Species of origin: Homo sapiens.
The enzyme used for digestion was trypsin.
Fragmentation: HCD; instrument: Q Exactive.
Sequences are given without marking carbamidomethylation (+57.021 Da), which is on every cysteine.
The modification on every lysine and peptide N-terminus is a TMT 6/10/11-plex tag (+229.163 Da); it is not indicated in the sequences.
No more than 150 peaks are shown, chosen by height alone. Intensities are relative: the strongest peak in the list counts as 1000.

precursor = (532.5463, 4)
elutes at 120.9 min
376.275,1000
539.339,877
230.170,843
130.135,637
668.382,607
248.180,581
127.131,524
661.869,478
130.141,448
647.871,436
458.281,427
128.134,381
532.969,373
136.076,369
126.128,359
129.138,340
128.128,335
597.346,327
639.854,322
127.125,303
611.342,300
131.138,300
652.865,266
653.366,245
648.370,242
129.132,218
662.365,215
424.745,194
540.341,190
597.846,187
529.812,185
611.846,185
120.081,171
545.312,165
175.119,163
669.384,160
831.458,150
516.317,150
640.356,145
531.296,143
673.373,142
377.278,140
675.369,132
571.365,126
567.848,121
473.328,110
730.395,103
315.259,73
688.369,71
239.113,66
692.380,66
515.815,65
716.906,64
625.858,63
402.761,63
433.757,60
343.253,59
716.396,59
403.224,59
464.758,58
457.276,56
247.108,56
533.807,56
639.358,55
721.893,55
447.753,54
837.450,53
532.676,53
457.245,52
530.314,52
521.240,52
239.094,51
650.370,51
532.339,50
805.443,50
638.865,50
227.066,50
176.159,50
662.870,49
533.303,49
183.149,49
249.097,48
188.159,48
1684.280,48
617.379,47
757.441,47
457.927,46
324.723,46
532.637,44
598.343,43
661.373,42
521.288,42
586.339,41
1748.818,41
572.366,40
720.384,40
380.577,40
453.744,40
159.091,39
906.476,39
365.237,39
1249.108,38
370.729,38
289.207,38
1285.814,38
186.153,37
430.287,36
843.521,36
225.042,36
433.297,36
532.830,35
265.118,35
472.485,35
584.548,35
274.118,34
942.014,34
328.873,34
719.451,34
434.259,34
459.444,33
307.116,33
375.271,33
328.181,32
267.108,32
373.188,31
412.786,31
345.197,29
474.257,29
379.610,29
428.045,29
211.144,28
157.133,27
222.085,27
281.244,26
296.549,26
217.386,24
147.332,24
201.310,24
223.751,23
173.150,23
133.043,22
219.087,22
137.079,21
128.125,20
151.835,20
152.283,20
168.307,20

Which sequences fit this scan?
IDSFRPLYTHEYK [0.99]

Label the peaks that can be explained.
120.081,Imm-F
126.128,reporter ion
127.125,reporter ion
127.131,reporter ion
128.125,reporter ion
128.128,reporter ion
128.134,reporter ion
129.132,reporter ion
129.138,reporter ion
130.135,reporter ion
130.141,reporter ion
131.138,reporter ion
136.076,Imm-Y
137.079,Imm-Y iso1
183.149,int PL-28
211.144,int PL
230.170,whole tag
239.113,int TH
247.108,int YT-18
249.097,int HE-18
265.118,int YT
267.108,int HE
315.259,a1
343.253,b1
376.275,y1
377.278,y1 iso1
403.224,y4^2
424.745,b5^2
430.287,a2
453.744,y5^2
458.281,b2
464.758,b6-17^2
529.812,b7^2
530.314,b7^2 iso1
539.339,y2
540.341,y2 iso1
545.312,b3
611.342,b8^2
611.846,b8^2 iso1
650.370,y3-18
652.865,b9-18^2
653.366,b9-18^2 iso1
661.869,b9^2
668.382,y3
669.384,y3 iso1
692.380,b4
721.893,b10-17^2
730.395,b10^2
805.443,y4
831.458,b5-17
906.476,y5

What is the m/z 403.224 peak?
That's y4^2 at m/z 403.224, in other words the last 4 residues (HEYK), charge 2+.

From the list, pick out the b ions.
b1, b2, b3, b4, b5, b7, b8, b9 and b10.

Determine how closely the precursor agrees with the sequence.
The calculated m/z comes out at 532.5464, for an error of -0.2 ppm.